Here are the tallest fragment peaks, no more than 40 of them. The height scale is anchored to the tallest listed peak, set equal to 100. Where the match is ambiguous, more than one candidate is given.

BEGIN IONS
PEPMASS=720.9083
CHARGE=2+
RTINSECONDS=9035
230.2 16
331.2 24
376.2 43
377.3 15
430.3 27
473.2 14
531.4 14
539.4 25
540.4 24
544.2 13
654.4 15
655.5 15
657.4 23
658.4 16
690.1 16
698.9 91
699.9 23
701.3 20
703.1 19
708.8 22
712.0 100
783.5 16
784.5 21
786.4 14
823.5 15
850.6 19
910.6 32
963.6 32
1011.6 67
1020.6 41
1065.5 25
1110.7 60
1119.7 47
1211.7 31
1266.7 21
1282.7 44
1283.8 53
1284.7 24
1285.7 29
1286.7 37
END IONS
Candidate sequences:
* (tmt)-TVTSTMLGVFR, 99%
Chemical formula: C61[13C]4H110N15[15N]O18S
Mass error: +0.8 ppm
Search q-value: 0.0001
Observed mass: 1439.802 Da
Order not fixed by the main ion series: T5-M6
Matched peaks:
712.0	prec-H2O 2+
1011.6	y9
1110.7	y10
1119.7	b9
1020.6	b8
910.6	y8
963.6	b7
430.3	b2
331.2	b1
1266.7	b10
850.6	b6
823.5	y7
531.4	b3

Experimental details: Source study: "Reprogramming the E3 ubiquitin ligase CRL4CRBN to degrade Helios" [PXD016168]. The sample originates from Homo sapiens. Sample details: run type: fraction series; strain: Jurkat; material: cells; health: T-cell acute lymphoblastic leukemia cell line; time: 4 hours; tmt channels: vehicle (DMSO) x3, ALV1 1 µM, ALV2 1 µM; fraction: 14. The digestion used trypsin. Tandem mass spectra were obtained on Orbitrap Fusion Lumos by means of CID fragmentation. MS2 resolution: low (0.5 m/z tolerance).